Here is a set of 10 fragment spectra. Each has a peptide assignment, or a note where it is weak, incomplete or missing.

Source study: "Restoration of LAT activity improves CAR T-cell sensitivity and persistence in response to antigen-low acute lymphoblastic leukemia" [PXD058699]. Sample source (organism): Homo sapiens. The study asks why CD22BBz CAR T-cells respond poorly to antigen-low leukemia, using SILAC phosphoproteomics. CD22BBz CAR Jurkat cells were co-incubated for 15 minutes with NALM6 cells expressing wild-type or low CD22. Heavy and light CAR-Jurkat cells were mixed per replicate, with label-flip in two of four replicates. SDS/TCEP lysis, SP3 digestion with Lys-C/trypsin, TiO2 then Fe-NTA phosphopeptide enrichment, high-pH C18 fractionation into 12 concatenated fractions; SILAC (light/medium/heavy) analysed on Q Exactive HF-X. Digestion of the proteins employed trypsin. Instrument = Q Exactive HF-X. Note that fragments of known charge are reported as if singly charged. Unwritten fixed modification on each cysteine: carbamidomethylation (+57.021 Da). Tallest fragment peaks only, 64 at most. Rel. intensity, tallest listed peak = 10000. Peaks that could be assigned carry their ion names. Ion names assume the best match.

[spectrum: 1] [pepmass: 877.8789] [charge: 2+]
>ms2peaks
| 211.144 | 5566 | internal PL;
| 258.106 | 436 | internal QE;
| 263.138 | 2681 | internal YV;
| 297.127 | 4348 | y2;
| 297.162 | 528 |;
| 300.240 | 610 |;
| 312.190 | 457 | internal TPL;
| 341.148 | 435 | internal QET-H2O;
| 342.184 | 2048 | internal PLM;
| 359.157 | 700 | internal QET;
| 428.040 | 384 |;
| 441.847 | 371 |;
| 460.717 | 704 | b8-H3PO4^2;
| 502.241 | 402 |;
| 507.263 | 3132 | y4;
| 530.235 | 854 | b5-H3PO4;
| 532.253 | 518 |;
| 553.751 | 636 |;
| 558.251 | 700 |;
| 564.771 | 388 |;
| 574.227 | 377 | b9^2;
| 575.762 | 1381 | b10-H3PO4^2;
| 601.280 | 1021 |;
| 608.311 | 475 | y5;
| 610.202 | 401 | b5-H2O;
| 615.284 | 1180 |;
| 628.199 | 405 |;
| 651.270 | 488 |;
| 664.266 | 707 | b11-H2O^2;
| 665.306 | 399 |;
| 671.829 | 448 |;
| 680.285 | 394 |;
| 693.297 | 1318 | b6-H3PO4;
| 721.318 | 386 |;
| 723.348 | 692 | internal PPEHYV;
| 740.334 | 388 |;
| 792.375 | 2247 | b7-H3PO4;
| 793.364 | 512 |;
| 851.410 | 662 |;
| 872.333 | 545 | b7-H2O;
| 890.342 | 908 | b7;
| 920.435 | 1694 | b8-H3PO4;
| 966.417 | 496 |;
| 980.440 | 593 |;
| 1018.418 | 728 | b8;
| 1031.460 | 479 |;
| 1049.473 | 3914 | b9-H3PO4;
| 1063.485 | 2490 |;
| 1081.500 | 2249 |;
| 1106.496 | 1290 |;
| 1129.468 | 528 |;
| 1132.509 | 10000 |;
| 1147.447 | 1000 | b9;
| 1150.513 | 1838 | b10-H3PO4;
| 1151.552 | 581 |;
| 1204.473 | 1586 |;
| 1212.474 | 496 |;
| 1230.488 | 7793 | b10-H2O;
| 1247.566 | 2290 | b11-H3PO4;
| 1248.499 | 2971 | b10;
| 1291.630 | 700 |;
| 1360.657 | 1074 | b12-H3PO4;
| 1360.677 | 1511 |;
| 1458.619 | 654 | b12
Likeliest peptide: S[+79.9663]PPEHYVQETPLMF
Reliability: confident, 99%
Next best: none
Explained intensity: 62%
Backbone bonds with an ion: 5 of 13
Taxon: Homo sapiens

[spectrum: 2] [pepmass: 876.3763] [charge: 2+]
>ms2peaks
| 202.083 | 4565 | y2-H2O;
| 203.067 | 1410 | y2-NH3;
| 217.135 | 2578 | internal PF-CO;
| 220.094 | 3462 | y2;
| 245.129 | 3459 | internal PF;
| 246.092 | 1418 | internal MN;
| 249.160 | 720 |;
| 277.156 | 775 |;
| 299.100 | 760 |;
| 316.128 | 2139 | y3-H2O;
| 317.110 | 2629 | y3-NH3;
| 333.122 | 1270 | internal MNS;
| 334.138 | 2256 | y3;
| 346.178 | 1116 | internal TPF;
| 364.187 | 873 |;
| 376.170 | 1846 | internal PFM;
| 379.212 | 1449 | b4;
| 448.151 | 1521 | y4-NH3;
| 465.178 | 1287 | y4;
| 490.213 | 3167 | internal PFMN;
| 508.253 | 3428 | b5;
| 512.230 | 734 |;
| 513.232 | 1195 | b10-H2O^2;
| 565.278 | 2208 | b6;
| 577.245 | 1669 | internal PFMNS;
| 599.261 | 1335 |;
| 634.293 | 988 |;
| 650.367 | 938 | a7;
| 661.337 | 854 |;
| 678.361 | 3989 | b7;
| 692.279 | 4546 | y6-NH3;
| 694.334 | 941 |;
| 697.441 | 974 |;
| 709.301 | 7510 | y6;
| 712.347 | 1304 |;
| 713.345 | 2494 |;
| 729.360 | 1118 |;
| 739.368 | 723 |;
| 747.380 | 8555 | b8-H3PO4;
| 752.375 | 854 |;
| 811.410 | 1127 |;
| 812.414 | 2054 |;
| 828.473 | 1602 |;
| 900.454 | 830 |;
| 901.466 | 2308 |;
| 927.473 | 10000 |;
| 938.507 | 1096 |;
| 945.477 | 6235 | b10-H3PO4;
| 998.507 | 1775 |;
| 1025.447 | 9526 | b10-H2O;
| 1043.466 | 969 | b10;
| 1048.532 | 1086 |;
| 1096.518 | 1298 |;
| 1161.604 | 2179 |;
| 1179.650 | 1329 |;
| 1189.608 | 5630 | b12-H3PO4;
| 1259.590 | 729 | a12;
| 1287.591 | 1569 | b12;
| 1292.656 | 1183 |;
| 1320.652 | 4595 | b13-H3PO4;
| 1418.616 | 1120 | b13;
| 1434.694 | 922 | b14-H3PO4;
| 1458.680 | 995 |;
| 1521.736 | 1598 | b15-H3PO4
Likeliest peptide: LGAHEGLS[+79.9663]PTPFMNSN
Reliability: confident, 98%
Next best: none
Explained intensity: 70%
Backbone bonds with an ion: 8 of 15
Taxon: Homo sapiens

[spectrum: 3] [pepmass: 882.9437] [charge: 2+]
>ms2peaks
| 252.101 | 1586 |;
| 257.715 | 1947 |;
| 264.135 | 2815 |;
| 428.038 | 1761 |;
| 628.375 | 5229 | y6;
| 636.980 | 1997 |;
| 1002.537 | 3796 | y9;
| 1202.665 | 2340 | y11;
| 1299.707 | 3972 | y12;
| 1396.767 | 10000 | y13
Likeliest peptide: TVS[+79.9663]PPTVCTIPTVVGR via the M+1 peak
Reliability: leaning, 70%
Next best: T[+79.9663]VSPPTVCTIPTVVGR via the M+1 peak (doubtful, 20%)
Taxon: Homo sapiens

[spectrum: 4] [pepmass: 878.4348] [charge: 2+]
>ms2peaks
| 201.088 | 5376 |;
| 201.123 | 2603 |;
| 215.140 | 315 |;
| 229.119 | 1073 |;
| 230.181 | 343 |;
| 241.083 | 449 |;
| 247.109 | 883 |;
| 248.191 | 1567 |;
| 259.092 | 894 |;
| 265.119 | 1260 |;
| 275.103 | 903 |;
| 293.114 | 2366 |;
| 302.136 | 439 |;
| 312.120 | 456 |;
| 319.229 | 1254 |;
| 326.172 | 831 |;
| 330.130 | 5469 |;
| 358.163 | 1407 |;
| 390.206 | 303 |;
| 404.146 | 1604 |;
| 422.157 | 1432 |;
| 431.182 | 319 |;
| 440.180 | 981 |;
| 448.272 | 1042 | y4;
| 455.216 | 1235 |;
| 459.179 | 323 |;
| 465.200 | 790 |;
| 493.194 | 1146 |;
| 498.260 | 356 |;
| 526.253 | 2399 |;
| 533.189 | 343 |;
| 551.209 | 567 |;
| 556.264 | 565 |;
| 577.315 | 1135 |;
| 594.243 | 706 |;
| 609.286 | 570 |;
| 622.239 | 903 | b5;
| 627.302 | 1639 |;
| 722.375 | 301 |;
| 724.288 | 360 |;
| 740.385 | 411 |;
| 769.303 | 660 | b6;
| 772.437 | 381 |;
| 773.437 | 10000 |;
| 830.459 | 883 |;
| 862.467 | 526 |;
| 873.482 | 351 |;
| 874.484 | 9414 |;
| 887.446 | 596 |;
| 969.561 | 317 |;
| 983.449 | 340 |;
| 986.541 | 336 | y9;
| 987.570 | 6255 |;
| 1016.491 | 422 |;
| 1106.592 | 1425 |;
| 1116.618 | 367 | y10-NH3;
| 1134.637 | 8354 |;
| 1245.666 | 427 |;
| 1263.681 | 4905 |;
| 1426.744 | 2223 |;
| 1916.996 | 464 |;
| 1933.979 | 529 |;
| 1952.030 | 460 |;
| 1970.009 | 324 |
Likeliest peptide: DPYVM[+15.9949]FPQNAKPGFK via the M+1 peak
Reliability: tentative, 50%
Next best: KGWKTCLICADTFR (doubtful, 5%)

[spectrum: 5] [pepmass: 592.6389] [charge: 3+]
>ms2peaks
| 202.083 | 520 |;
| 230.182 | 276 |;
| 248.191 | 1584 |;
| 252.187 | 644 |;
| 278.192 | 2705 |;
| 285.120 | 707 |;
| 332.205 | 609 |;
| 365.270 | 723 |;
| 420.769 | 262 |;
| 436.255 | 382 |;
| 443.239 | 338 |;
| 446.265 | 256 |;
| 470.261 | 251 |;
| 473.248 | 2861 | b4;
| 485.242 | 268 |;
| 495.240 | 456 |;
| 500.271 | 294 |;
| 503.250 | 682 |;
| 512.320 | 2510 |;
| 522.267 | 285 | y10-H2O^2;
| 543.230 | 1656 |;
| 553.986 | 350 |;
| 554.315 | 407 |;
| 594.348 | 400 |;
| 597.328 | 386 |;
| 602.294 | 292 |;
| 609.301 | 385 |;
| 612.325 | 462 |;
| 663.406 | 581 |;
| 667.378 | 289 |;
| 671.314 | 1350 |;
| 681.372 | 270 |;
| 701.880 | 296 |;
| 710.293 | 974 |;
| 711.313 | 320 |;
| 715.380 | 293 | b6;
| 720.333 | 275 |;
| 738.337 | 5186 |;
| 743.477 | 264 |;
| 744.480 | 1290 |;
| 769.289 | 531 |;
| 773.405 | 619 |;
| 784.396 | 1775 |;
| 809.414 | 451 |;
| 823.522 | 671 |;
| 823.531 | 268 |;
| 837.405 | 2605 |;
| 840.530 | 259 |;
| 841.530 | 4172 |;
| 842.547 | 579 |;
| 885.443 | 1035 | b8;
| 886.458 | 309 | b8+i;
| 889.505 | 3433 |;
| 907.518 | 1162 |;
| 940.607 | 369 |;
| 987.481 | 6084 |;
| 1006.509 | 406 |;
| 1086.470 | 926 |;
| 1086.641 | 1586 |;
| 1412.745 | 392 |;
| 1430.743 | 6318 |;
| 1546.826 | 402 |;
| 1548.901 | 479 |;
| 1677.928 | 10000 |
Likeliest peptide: DIIMLQ[+0.9840]IGASLM[+15.9949]DPNK
Reliability: tentative, 45%
Next best: SSSHLQLHGRTHTGEK via the M+1 peak (doubtful, 20%)

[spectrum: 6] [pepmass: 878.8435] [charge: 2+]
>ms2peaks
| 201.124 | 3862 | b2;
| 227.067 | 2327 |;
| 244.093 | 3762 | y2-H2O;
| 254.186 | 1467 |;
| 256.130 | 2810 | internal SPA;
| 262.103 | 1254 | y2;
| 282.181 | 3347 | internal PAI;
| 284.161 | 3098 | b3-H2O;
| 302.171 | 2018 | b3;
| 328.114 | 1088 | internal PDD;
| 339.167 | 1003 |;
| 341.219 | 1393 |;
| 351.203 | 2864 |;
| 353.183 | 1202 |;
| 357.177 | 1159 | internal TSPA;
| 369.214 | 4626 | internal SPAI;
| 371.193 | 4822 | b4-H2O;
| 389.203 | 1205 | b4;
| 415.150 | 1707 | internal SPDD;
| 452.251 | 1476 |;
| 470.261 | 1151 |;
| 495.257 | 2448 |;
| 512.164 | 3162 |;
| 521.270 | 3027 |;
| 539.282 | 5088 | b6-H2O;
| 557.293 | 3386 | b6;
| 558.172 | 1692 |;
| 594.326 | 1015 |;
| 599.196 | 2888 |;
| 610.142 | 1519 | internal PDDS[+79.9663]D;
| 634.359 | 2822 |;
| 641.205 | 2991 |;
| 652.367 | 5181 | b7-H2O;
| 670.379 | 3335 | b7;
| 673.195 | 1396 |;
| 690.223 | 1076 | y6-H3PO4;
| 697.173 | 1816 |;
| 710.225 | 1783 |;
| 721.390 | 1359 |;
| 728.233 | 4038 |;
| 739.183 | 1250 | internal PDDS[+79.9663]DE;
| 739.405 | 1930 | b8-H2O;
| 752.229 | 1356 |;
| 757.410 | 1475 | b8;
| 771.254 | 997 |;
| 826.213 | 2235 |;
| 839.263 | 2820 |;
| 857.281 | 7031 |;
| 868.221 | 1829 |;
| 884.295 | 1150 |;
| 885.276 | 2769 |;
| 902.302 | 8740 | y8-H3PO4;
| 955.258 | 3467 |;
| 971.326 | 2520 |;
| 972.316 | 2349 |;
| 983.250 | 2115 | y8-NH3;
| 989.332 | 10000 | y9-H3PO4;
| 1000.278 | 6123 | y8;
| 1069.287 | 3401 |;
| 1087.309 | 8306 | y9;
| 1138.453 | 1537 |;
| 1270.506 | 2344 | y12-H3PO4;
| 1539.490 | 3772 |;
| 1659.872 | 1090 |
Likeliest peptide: SLTSPAISPDDS[+79.9663]DEEN
Reliability: confident, 99%
Next best: none
Explained intensity: 54%
Backbone bonds with an ion: 7 of 15
Taxon: Homo sapiens

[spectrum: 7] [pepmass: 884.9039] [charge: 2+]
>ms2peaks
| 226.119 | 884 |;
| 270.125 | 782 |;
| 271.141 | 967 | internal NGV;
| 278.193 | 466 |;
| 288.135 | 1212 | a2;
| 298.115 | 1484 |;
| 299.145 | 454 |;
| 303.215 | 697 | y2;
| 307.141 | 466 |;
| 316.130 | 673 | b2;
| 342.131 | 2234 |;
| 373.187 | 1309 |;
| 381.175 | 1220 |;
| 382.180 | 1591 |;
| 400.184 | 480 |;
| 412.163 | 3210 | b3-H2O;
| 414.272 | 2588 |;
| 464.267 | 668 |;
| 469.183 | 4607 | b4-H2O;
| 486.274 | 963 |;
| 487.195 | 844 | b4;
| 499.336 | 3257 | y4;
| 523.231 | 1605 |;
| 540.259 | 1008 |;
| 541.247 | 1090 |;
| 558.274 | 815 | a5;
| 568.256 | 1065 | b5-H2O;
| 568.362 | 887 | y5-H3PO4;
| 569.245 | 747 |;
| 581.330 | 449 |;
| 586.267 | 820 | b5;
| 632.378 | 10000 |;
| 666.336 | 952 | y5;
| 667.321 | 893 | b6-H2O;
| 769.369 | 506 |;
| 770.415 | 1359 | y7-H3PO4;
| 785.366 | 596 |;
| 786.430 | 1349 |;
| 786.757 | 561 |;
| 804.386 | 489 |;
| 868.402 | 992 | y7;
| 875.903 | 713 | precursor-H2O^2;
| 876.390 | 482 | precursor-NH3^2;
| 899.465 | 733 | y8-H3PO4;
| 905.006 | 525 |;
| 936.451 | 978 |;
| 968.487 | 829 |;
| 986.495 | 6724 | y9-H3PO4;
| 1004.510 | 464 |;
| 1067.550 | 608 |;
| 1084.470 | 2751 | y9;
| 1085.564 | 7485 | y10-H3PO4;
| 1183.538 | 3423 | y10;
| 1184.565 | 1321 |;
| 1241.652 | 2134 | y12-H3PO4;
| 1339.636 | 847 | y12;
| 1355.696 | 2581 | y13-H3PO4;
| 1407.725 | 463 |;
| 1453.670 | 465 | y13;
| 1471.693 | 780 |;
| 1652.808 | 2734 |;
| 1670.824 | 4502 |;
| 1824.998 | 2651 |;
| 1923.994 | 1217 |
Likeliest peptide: EWNGVVSESDS[+79.9663]PVKR
Reliability: fairly confident, 90%
Next best: none
Explained intensity: 50%
Backbone bonds with an ion: 9 of 14
Taxon: Homo sapiens

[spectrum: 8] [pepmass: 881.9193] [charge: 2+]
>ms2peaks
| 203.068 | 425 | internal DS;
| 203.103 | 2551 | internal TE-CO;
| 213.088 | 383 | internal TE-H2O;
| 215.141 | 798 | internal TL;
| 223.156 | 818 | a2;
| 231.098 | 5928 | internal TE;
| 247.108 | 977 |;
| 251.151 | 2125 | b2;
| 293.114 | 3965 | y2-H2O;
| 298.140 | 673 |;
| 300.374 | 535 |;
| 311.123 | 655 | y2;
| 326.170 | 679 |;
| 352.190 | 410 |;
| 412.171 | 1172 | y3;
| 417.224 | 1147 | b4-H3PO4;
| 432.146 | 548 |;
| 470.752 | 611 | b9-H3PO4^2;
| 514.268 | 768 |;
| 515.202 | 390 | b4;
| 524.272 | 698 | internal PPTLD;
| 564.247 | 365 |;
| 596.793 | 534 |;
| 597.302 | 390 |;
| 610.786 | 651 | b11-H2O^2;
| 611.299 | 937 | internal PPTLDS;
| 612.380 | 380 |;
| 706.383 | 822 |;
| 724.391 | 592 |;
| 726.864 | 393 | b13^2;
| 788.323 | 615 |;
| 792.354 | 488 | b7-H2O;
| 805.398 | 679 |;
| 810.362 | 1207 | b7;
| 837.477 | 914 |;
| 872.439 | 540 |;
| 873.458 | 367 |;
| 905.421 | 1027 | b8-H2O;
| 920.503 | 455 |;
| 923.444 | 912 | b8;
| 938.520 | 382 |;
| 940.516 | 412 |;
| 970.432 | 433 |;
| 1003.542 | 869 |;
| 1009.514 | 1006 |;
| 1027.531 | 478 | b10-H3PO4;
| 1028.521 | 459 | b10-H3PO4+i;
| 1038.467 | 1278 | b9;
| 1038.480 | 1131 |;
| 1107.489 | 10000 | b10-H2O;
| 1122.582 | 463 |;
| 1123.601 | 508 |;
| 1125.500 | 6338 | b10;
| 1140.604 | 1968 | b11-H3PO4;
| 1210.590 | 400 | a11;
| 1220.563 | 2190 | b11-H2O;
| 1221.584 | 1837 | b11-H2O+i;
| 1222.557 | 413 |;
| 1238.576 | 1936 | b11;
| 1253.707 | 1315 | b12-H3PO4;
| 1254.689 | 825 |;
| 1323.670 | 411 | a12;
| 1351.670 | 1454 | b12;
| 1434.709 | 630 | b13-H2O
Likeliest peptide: HLPS[+79.9663]PPTLDSIITEY
Reliability: confident, 99%
Next best: none
Explained intensity: 77%
Backbone bonds with an ion: 9 of 14
Taxon: Homo sapiens

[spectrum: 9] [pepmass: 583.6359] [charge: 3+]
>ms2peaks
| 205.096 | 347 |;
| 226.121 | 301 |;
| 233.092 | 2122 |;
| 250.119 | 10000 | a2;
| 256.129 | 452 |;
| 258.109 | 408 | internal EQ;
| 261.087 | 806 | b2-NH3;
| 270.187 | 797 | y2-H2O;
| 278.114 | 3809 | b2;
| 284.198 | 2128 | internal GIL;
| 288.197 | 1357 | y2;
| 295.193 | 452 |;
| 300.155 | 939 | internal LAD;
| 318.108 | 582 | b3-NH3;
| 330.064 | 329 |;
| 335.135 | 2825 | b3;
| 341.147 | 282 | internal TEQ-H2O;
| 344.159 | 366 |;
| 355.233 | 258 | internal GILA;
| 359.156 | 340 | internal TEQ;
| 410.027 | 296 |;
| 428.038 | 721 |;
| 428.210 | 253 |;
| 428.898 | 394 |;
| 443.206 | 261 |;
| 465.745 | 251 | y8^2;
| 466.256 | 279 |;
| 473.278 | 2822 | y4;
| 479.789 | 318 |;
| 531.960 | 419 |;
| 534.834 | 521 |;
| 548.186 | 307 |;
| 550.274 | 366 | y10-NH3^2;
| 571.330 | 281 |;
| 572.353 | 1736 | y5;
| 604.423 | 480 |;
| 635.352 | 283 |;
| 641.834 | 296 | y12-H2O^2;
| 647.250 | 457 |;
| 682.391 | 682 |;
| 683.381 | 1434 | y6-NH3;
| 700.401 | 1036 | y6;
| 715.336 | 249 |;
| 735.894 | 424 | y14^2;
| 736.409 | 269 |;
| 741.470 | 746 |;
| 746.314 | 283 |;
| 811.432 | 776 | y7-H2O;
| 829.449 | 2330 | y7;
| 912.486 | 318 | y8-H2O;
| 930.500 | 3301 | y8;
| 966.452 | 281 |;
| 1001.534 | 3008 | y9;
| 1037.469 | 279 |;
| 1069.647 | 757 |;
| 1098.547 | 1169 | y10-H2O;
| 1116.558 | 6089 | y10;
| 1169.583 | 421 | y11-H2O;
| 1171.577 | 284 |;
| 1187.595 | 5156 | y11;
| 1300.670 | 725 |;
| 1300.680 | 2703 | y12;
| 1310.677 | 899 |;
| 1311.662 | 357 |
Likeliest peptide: NYGILADATEQVGQIR via the M+1 peak
Reliability: confident, 99%
Next best: none
Explained intensity: 79%
Backbone bonds with an ion: 12 of 15
Taxon: Homo sapiens

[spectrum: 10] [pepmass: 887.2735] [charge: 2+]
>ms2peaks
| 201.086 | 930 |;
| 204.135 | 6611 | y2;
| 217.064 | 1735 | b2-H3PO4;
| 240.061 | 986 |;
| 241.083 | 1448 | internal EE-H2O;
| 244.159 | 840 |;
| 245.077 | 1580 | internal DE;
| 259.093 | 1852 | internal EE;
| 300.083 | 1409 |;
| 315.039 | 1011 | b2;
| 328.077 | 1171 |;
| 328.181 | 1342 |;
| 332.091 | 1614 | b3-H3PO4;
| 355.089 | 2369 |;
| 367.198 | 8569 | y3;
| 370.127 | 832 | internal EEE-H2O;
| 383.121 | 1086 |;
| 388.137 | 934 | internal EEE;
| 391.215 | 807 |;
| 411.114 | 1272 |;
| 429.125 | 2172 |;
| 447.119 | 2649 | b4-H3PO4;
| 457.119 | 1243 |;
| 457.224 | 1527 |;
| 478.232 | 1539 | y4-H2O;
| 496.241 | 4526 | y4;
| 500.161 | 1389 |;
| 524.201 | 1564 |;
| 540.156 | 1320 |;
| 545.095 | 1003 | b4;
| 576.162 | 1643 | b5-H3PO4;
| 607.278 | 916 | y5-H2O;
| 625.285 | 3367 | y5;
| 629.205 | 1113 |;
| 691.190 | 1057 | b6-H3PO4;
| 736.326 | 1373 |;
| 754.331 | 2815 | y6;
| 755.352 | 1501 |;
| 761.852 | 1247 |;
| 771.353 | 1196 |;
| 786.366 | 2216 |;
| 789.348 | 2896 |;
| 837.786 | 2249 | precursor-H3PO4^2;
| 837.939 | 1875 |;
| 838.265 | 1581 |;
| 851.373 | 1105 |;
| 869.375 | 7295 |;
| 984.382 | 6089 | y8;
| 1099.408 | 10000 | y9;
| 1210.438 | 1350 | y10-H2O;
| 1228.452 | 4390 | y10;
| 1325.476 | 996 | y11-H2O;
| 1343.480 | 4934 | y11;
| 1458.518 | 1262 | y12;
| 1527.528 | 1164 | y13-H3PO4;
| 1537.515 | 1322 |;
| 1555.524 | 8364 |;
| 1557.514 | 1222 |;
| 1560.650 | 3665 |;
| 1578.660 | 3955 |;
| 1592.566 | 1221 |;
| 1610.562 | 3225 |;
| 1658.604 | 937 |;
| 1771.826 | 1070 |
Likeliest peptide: M[+15.9949]S[+79.9663]DDEDDDEEEYGK via the M+1 peak
Reliability: confident, 99%
Next best: none
Explained intensity: 53%
Backbone bonds with an ion: 10 of 13
Taxon: Homo sapiens